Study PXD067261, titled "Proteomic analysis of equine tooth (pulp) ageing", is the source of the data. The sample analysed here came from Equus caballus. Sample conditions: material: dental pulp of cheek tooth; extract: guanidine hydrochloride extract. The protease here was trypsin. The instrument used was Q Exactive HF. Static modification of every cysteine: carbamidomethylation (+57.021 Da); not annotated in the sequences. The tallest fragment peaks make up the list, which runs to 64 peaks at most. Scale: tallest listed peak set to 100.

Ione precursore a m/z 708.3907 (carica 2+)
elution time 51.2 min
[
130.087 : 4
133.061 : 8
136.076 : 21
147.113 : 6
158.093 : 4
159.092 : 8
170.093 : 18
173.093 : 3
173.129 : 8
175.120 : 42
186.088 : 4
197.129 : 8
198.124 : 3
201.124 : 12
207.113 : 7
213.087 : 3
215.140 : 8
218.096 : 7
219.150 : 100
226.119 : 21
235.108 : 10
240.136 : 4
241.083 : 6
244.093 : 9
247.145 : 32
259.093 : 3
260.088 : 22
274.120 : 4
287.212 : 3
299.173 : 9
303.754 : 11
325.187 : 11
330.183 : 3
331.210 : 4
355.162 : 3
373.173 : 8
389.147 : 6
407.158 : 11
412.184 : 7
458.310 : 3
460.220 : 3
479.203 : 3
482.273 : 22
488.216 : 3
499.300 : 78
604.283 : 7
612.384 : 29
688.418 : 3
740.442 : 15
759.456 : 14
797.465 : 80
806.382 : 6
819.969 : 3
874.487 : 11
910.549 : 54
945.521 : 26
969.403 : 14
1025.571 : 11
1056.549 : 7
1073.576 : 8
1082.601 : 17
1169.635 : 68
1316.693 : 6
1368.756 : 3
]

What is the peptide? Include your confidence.
VFSGDLGQLPAGVR (prob. 99%)

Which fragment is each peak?
y(1) 175.120
y(3) 331.210
y(5) 499.300
y(6) 612.384
y(7) 740.442
y(8) 797.465
y(9) 910.549
y(10) 1025.571
y(11) 1082.601
y(12) 1169.635
y(13) 1316.693
b(2) 247.145
y(1)-NH3 158.093
y(5)-NH3 482.273
b(5)-H2O 488.216
a(2) 219.150
int. GQ 186.088
int. FS-CO 207.113
int. PAG 226.119
int. FS 235.108
int. SGD 260.088
int. LGQ 299.173
int. PAGV 325.187
int. SGDL 373.173
int. FSGD 407.158

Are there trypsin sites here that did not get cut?
Zero.

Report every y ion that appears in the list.
y1, y3, y5, y6, y7, y8, y9, y10, y11, y12 and y13.

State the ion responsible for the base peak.
It is a(2) at m/z 219.150: the first 2 residues (VF), charge 1+, minus CO.

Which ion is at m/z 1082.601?
mz=1082.601; ion=y(11); description=the last 11 residues (GDLGQLPAGVR), charge 1+